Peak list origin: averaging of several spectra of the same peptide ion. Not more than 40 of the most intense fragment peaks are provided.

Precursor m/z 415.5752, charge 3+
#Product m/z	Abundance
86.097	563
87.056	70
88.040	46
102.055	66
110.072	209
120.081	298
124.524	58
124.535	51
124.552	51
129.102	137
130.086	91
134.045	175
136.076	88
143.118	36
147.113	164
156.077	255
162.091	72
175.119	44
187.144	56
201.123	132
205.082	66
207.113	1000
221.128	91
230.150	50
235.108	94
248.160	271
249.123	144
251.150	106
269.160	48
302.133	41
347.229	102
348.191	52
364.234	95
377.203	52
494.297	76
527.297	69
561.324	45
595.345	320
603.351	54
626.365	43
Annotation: 156.077 y1 +H | 269.160 y2 +L | 251.150 y2-H2O | 364.234 y3-H2O | 143.118 a2 | 86.097 imm(L/I) | 110.072 imm(H)
Top candidate: LGGLHSAQVLLH [0.60]; else RQLLKWDGTK [0.10]
The evidence is split between these peptides.

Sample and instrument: The sample was prepared from Escherichia coli. Fragmentation was done with HCD.